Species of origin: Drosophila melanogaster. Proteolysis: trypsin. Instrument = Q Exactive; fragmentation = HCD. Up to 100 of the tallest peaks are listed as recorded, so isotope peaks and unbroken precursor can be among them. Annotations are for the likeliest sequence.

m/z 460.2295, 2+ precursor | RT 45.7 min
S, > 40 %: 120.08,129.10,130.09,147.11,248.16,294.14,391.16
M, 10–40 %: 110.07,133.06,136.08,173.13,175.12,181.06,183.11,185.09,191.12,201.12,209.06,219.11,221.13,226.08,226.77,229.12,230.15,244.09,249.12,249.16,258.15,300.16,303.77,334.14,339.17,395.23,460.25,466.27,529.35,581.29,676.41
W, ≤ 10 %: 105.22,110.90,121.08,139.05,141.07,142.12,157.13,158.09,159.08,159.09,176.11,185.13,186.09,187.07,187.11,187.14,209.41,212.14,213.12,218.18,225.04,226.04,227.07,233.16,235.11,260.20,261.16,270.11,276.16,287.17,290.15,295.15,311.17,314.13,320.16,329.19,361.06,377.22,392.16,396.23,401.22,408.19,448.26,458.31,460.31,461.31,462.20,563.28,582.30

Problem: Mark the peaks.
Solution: 120.08 (imm F) | 121.08 (imm F M+1) | 129.10 (y1-H2O) | 130.09 (y1-NH3) | 147.11 (y1) | 159.08 (internal-DA-CO) | 187.07 (internal-DA) | 191.12 (internal-AF-CO) | 201.12 (internal-LD-CO) | 209.06 (b2-NH3) | 219.11 (internal-AF) | 221.13 (internal-FT-CO) | 226.08 (b2) | 229.12 (internal-LD) | 230.15 (y2-H2O) | 248.16 (y2) | 249.12 (internal-FT) | 249.16 (y2 M+1) | 300.16 (internal-LDA) | 311.17 (a3) | 320.16 (internal-AFT) | 334.14 (internal-DAF) | 339.17 (b3) | 377.22 (y3-H2O) | 395.23 (y3) | 396.23 (y3 M+1) | 448.26 (y4-H2O) | 466.27 (y4) | 563.28 (y5-H2O) | 581.29 (y5) | 582.30 (y5 M+1)

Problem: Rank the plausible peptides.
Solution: [Gln->pyro-Glu]-QNLDAFTK (confident, 99%)

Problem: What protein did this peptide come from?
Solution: Dihydrolipoyllysine-residue succinyltransferase component of 2-oxoglutarate dehydrogenase complex, mitochondrial (Dlst, Q9VGQ1), residues 282 to 289.

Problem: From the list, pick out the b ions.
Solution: b2 and b3.